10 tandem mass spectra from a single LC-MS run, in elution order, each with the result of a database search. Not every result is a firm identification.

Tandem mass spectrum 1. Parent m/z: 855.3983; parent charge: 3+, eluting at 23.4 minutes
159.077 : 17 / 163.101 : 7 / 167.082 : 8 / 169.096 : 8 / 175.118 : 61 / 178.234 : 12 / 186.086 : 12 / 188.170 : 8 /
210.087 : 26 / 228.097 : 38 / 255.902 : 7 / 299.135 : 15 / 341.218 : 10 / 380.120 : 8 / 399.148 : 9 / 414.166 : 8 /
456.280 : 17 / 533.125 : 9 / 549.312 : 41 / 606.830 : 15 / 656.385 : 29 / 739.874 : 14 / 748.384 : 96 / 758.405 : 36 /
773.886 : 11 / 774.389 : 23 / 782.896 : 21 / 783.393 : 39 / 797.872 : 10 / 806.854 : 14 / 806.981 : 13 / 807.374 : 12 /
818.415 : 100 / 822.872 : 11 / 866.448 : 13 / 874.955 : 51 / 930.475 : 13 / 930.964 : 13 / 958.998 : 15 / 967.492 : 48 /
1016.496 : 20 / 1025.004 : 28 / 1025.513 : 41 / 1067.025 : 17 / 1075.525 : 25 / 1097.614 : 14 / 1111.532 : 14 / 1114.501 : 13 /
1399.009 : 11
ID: ASSAT[+79.9663]DGQLASPGEN[+0.9840]GEVRPGQAKR
Confidence: fair
Close rivals: n/a
Marked peaks: 818.415 = y16-H2O^2 | 748.384 = y14^2 | 175.118 = y1 | 874.955 = y17-H2O^2 | 967.492 = y19-H2O^2 | 1025.513 = y20-H2O^2 isotope | 549.312 = y10^2 | 783.393 = y15-NH3^2 | 228.097 = b3-H2O | 656.385 = y6 | 1025.004 = y20-H2O^2 | 1075.525 = y21-H3PO4^2 | 782.896 = y15-H2O^2 | 456.280 = y8^2 | 159.077 = b2 | 606.830 = y11^2 | 299.135 = b4-H2O | 1097.614 = y10 | 739.874 = y14-NH3^2 | 186.086 = internal-GQ | 399.148 = internal-PGEN[+0.9840]

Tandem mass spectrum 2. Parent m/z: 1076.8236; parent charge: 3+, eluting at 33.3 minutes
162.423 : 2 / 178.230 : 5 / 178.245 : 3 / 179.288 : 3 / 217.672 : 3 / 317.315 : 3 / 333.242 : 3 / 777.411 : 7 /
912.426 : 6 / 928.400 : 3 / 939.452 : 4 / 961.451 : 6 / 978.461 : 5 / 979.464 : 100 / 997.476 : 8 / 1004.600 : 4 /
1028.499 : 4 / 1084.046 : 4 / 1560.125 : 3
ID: unknown

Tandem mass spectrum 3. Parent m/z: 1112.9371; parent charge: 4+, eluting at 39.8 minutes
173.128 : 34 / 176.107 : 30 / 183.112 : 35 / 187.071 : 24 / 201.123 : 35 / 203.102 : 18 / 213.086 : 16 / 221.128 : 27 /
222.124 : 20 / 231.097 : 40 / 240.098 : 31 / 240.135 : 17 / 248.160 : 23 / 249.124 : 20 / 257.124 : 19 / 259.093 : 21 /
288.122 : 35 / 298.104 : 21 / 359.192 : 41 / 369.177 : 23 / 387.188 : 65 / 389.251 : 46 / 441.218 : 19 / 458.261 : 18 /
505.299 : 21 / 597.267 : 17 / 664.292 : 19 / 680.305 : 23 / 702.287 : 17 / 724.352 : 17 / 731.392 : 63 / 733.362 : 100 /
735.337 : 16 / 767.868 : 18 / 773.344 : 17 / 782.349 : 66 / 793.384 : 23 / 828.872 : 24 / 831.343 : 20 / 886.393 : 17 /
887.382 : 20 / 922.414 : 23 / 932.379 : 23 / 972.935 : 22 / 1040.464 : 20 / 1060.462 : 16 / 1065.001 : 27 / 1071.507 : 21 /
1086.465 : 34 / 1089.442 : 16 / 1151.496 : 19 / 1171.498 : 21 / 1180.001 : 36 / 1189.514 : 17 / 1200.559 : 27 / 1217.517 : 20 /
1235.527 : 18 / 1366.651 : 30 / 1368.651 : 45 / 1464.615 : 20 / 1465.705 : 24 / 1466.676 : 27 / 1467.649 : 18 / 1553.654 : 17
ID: no confident match

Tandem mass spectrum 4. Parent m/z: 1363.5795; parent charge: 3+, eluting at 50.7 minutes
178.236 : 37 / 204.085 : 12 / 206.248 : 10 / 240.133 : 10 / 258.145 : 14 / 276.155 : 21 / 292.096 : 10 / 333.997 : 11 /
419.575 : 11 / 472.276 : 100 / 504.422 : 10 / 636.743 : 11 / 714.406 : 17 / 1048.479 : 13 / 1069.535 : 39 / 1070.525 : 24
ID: ETEVSKGSAES[+79.9663]PDEGITTTEGEGEC[+57.0215]EQTPEELEPVEK selected as M+1
Confidence: speculative
Close rivals: ETEVSKGSAESPDEGITTTEGEGEC[+57.0215]EQT[+79.9663]PEELEPVEK selected as M+1 (speculative); ETEVS[+79.9663]KGSAESPDEGITTTEGEGEC[+57.0215]EQTPEELEPVEK selected as M+1 (speculative); ETEVSKGS[+79.9663]AESPDEGITTTEGEGEC[+57.0215]EQTPEELEPVEK selected as M+1 (speculative)
The fragments leave the site open.
Marked peaks (top candidate): 472.276 = y4 | 1069.535 = y9 | 276.155 = y2 | 714.406 = y6 | 258.145 = y2-H2O

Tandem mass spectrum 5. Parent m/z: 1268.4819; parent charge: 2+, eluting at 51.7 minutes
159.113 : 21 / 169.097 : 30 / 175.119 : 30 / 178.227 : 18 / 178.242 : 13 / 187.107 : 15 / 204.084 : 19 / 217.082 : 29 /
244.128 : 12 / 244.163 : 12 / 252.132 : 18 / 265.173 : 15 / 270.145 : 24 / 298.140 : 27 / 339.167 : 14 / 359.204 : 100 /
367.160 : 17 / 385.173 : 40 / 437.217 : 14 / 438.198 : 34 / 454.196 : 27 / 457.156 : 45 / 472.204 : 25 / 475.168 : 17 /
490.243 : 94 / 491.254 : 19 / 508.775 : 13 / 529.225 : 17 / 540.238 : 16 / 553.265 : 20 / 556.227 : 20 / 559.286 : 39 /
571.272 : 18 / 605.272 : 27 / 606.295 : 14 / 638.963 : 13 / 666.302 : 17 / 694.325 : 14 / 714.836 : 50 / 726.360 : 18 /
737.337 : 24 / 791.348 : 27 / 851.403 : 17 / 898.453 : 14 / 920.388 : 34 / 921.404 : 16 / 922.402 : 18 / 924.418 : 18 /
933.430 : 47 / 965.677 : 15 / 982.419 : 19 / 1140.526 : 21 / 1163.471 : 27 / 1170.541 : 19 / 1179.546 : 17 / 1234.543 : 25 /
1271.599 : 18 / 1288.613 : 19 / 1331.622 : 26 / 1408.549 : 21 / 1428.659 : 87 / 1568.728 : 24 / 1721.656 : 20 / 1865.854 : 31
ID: SVDTSVQT[+79.9663]DDEDQDEWDMPSR selected as M+1
Confidence: tentative
Close rivals: S[+79.9663]VDTSVQTDDEDQDEWDMPSR selected as M+1 (speculative); SVDTS[+79.9663]VQTDDEDQDEWDMPSR selected as M+1 (speculative); SVDT[+79.9663]SVQTDDEDQDEWDMPSR selected as M+1 (speculative)
The fragments leave the site open.
Marked peaks (top candidate): 359.204 = y3 | 490.243 = y4 | 385.173 = b4-H2O | 920.388 = y7 | 169.097 = b2-H2O | 175.119 = y1 | 1163.471 = y9 | 605.272 = y5 | 791.348 = y6 | 472.204 = b5-H2O | 159.113 = a2 | 571.272 = b6-H2O | 187.107 = b2

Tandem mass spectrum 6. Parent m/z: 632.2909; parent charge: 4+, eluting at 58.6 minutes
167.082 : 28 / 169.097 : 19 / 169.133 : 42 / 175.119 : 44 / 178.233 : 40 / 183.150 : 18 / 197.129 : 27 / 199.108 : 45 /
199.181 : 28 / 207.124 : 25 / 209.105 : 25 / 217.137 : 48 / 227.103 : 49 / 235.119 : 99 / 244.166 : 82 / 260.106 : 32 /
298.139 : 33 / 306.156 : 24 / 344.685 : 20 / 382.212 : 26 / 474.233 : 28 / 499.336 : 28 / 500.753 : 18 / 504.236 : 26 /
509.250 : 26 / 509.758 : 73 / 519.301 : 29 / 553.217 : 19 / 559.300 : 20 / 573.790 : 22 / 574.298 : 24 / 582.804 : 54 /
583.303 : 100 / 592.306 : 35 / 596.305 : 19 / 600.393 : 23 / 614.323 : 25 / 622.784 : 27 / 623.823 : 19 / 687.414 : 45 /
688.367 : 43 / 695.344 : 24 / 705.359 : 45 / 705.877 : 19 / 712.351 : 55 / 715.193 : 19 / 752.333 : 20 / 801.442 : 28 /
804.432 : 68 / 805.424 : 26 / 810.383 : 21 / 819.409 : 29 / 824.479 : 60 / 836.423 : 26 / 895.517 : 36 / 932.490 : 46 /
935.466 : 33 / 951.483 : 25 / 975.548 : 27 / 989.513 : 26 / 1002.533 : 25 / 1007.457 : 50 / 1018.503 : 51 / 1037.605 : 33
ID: VPHLEEVMSPVTTPT[+79.9663]DEDVGHR selected as M+1
Confidence: good
Close rivals: n/a
Marked peaks: 583.303 = y5 | 804.432 = b7 | 712.351 = y6 | 1007.457 = y9-H3PO4 | 705.359 = b6 | 175.119 = y1 | 169.133 = a2 | 935.466 = b8 | 197.129 = b2 | 504.236 = y9-H3PO4^2 | 752.333 = y13^2 | 553.217 = y9^2

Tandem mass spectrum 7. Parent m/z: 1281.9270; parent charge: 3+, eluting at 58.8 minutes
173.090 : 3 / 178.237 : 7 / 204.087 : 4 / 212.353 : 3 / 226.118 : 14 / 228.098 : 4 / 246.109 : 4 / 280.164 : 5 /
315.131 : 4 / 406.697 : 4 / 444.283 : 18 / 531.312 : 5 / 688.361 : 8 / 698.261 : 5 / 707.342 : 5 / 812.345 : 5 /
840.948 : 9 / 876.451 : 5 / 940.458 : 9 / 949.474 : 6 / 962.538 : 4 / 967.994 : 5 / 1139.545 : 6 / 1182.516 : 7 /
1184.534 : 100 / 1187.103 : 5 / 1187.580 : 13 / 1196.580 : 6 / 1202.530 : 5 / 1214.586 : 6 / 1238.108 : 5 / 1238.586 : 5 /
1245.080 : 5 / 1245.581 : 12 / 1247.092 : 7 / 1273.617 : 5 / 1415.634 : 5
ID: SASSYSDIEEIATPDSSAPSS[+79.9663]PKLQHGSTETASPSIK selected as M+1
Confidence: speculative
Close rivals: SASSYSDIEEIATPDSS[+79.9663]APSSPKLQHGSTETASPSIK selected as M+1 (speculative); SASSYSDIEEIATPDS[+79.9663]SAPSSPKLQHGSTETASPSIK selected as M+1 (speculative); SASSYSDIEEIATPDSSAPS[+79.9663]SPKLQHGSTETASPSIK selected as M+1 (speculative)
The fragments leave the site open.
Marked peaks (top candidate): 444.283 = y4 | 1245.581 = y24^2 isotope | 840.948 = y16^2 | 1182.516 = b11 | 1196.580 = y12-H2O | 1214.586 = y12 | 1245.080 = y24^2 | 698.261 = b7 | 531.312 = y5 | 246.109 = b3 | 228.098 = b3-H2O | 315.131 = b4-H2O

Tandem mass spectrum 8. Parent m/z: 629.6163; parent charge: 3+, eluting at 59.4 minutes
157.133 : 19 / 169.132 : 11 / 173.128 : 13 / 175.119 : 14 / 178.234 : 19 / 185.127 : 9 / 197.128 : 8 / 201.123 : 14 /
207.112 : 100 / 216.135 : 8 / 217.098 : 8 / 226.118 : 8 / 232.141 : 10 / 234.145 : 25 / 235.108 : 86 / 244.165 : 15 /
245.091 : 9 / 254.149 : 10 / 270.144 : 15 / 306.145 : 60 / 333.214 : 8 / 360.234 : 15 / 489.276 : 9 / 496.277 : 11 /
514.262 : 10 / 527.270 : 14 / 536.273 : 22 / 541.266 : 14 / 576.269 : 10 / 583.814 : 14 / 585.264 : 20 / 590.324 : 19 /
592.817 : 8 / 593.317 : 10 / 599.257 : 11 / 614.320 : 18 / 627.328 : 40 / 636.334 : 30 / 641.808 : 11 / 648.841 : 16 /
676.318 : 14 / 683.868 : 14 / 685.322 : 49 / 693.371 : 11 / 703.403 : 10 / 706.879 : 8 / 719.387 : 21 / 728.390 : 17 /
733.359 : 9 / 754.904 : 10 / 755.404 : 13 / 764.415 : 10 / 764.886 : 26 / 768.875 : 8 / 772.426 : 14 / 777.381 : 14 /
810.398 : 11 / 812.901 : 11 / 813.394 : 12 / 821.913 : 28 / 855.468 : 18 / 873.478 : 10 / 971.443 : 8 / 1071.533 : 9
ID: YAALSLS[+79.9663]ETS[+79.9663]LTEKGR selected as M+1
Confidence: good
Close rivals: YAALSLS[+79.9663]ET[+79.9663]SLTEKGR selected as M+1 (speculative)
The fragments leave the site open.
Marked peaks (top candidate): 207.112 = a2 | 235.108 = b2 | 306.145 = b3 | 685.322 = y12-H3PO4^2 | 585.264 = y10-H3PO4^2 | 157.133 = internal-AL-CO | 590.324 = y5 | 360.234 = y3 | 175.119 = y1 | 777.381 = y14-H3PO4^2 | 772.426 = y7-H3PO4 | 201.123 = internal-LS | 173.128 = internal-LS-CO | 641.808 = y11-H3PO4^2 | 812.901 = y15-H3PO4^2 | 873.478 = y8-H3PO4 | 232.141 = y2 | 703.403 = y6 | 489.276 = y4 | 185.127 = internal-AL | 217.098 = b2-H2O | 971.443 = y8

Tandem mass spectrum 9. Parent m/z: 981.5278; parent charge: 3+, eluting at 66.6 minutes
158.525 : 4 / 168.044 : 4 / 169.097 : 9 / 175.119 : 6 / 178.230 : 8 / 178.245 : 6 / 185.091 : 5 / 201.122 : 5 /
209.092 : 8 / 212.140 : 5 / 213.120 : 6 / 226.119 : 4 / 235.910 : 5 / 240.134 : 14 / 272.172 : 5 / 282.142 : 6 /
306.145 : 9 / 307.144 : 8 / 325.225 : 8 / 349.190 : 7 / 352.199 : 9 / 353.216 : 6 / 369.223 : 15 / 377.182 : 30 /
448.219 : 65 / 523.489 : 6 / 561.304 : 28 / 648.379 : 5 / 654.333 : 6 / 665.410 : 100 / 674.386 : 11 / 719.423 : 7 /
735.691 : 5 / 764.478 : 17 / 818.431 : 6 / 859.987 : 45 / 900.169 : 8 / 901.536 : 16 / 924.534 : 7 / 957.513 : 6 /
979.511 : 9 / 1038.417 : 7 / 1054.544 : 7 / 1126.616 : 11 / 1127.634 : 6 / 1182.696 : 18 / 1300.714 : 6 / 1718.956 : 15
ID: ASSPPSQSASPVKPPSPGTPALHVPAKPPR
Confidence: good
Close rivals: n/a
Marked peaks: 665.410 = y6 | 859.987 = y17^2 | 1182.696 = y11 | 764.478 = y7 | 901.536 = y8 | 1718.956 = y17 | 369.223 = y3 | 169.097 = internal-PA | 352.199 = y3-NH3 | 325.225 = internal-PVK | 719.423 = y14^2 | 175.119 = y1 | 1300.714 = y26^2 | 282.142 = internal-SPP | 648.379 = y6-NH3 | 272.172 = y2 | 185.091 = internal-SP

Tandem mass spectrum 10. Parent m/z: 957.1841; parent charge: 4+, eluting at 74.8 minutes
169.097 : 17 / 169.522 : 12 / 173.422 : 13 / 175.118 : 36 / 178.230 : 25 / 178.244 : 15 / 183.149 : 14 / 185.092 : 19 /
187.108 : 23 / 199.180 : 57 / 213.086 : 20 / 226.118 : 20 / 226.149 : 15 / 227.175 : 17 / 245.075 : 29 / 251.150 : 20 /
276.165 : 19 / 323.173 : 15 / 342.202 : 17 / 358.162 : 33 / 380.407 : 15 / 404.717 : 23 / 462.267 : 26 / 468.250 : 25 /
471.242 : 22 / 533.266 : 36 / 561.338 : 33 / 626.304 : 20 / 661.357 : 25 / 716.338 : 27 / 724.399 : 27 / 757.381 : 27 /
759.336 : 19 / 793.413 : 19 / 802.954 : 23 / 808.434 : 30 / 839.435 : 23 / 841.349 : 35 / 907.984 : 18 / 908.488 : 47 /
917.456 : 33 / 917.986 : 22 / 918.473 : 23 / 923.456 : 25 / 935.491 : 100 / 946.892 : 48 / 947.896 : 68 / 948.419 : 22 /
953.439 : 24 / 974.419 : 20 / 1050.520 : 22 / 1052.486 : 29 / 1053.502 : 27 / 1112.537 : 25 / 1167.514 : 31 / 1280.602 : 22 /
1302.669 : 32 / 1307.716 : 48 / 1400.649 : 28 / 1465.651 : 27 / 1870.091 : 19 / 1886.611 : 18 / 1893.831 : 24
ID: ILDEIEEHSIKIYHLPDAES[+79.9663]DEDEDFKEQTR selected as M+2
Confidence: fair
Close rivals: ILDEIEEHS[+79.9663]IKIYHLPDAESDEDEDFKEQTR selected as M+2 (speculative)
The fragments leave the site open.
Marked peaks (top candidate): 199.180 = a2 | 946.892 = y16-H3PO4^2 | 908.488 = b15-H2O^2 | 175.118 = y1 | 533.266 = y4 | 358.162 = internal-LDE | 1167.514 = y9 | 808.434 = y6 | 1052.486 = y8 | 923.456 = y7 | 661.357 = y5 | 404.717 = y6^2 | 471.242 = b4 | 1050.520 = b18-NH3^2 | 276.165 = y2 | 227.175 = b2 | 342.202 = b3

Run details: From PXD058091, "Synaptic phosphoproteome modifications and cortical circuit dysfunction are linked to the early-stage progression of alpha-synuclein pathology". The sample material stems from Mus musculus. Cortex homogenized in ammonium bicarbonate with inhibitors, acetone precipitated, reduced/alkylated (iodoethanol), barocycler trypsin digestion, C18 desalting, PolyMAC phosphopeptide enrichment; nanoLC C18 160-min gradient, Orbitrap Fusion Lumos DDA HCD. Recorded for this sample: strain: C57; material: sensorimotor cortex homogenate; treatment: alpha-synuclein preformed fibrils; time: 3 months post-injection; extract: phosphopeptide enrichment (PolyMAC). Protease: trypsin. Instrument used: Orbitrap Fusion Lumos. Fragmentation used: HCD.